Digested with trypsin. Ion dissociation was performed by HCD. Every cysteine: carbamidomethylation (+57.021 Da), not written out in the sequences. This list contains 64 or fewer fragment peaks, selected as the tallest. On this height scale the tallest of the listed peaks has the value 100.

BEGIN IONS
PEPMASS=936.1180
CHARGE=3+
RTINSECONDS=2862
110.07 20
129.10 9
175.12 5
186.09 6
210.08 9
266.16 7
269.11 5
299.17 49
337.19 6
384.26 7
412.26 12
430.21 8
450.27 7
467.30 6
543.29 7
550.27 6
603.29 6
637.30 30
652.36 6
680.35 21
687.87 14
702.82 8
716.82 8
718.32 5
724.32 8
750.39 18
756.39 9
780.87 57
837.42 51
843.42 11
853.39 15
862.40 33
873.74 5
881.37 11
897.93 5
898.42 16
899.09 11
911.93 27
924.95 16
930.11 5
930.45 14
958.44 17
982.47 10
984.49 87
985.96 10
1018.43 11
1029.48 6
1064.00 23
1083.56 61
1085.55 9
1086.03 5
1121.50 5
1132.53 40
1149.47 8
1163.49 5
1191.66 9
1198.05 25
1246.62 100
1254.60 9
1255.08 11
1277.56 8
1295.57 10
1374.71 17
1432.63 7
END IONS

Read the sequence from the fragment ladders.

Since the precursor at m/z 936.1180 has charge 3+, its neutral mass is 2805.332 Da.

y fragments, read from the C-terminus, starting with one water and one proton (19.018):
y1 175.12: +156.10 = R
y? 550.27: +375.15 = a gap of unknown composition
y? 637.30: +87.03 = S
y? 750.39: +113.09 = L/I
y? 837.42: +87.03 = S
y? 984.49: +147.07 = F
y? 1083.56: +99.07 = V
y? 1246.62: +163.06 = Y
y? 1374.71: +128.09 = K
Mass difference, last y ion to MH+: 1431.63 = a gap of unknown composition

The b series goes from the N-terminus, and its starting value is a proton (1.007):
b? 299.17: +298.16 = a gap of unknown composition
b? 412.26: +113.09 = L/I
b? 543.29: +131.03 = M
b? 680.35: +137.06 = H
b? 843.42: +163.07 = Y
b? 958.44: +115.02 = D
b? 1121.50: +163.06 = Y
b? 1295.57: +174.07 = a gap consistent with S + S
b? 1432.63: +137.06 = H

From these steps alone: (298.16 Da)LMHYDY(174.07 Da)HKYVFSLS(375.15 Da)R. Leu and Ile weigh the same, so both are written L.

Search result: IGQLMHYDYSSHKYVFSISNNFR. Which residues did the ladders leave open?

IGQ accounts for the 298.16 gap (calc. 298.164).
SS accounts for the 174.07 gap (calc. 174.064).
NNF accounts for the 375.15 gap (calc. 375.154).
The peptide's calculated mass is 2805.333 Da.

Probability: 99%
Peak assignments: {"110.07": "H immonium", "175.12": "y1", "186.09": "int(GQ)", "266.16": "int(HK)", "269.11": "int(MH)", "299.17": "b3", "384.26": "a4", "412.26": "b4", "430.21": "int(GQLM)", "543.29": "b5", "550.27": "y4", "637.30": "y5", "652.36": "a6", "680.35": "b6", "687.87": "y11 2+", "716.82": "b12 2+", "750.39": "y6", "756.39": "y12 2+", "780.87": "b13 2+", "837.42": "y7", "843.42": "b7", "853.39": "b14-H2O 2+", "862.40": "b14 2+", "898.42": "y22 3+", "911.93": "b15 2+", "924.95": "y15 2+", "930.11": "precursor-H2O 3+", "930.45": "precursor-NH3 3+", "958.44": "b8", "982.47": "y16 2+", "984.49": "y8", "1064.00": "y17 2+", "1083.56": "y9", "1121.50": "b9", "1132.53": "y18 2+", "1198.05": "y19 2+", "1246.62": "y10", "1277.56": "b11-H2O", "1295.57": "b11", "1374.71": "y11", "1432.63": "b12"}